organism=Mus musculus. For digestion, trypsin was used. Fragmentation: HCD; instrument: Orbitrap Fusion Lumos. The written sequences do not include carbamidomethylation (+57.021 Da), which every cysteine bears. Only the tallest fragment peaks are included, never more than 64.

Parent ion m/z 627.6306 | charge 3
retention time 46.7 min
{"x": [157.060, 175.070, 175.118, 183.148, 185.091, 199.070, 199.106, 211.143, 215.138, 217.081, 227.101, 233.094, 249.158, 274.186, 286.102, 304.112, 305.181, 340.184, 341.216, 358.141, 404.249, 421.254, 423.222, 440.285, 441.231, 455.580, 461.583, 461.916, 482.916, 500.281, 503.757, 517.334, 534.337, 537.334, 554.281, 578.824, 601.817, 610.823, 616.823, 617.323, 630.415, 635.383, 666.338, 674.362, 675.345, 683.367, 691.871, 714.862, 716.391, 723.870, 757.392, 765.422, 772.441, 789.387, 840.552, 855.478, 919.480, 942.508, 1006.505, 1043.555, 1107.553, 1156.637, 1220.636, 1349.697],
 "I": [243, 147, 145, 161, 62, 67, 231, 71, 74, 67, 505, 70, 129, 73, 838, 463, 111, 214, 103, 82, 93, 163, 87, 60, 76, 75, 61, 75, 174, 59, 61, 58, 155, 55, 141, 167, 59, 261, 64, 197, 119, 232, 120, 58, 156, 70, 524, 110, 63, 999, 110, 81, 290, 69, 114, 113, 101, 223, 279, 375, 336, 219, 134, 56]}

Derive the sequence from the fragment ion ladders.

The precursor's neutral mass is 1879.870 Da, given m/z 627.6306 and charge 3+.

The y series is read from the C-terminus and starts from water plus a proton (19.018):
y1 175.118: +156.100 = R
y2 274.186: +99.068 = V
y3 421.254: +147.068 = F
y4 534.337: +113.083 = L/I
y5 635.383: +101.046 = T
y6 772.441: +137.058 = H
y7 919.480: +147.039 = M(+15.99)
y8 1006.505: +87.025 = S
y9 1107.553: +101.048 = T
y10 1220.636: +113.083 = L/I
Mass difference, last y ion to MH+: 660.24 = residues left unassigned

b ladder, starting at 1.007 for a proton, read from the N-terminus:
b2 175.070: +174.063 = maybe S + S
b3 304.112: +129.042 = E

Given the precursor mass, the b ion at 304.112 and the y ion at 1220.636 break bonds that are 357.14 apart: residues left unassigned

Sequence with mass gaps: <174.063>E<357.14>LTSM(ox)HTLFVR. L is written for L/I.

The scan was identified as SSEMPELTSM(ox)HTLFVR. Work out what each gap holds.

174.063: SS, 174.064 by calculation
357.14: MPE, 357.136 by calculation
The whole peptide comes to 1879.881 Da, against 1879.870 measured.

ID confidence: confident
Labelled peaks: y12(2+) = 723.870 | b3-H2O = 286.102 | y12-CH4SO(2+) = 691.871 | internal-PE = 227.101 | b3 = 304.112 | y9-CH4SO = 1043.555 | y9 = 1107.553 | y6 = 772.441 | y8 = 1006.505 | y10(2+) = 610.823 | b2-H2O = 157.060 | y5 = 635.383 | internal-PE-CO = 199.106 | y8-CH4SO = 942.508 | y10-CH4SO = 1156.637 | internal-PEL = 340.184 | y10-CH4SO(2+) = 578.824 | y3 = 421.254 | y11(2+) = 675.345 | y4 = 534.337 | b2 = 175.070 | y1 = 175.118 | y9(2+) = 554.281 | y10 = 1220.636 | y11-H2O(2+) = 666.338 | y7-CH4SO = 855.478 | y12-H2O(2+) = 714.862 | y13-CH4SO(2+) = 757.392 | y7 = 919.480 | internal-EMP = 358.141 | internal-PELT = 441.231 | internal-LT = 215.138 | y2 = 274.186 | y13(2+) = 789.387 | internal-SE = 217.081 | internal-SE-H2O = 199.070 | y8(2+) = 503.757 | y10-H2O(2+) = 601.817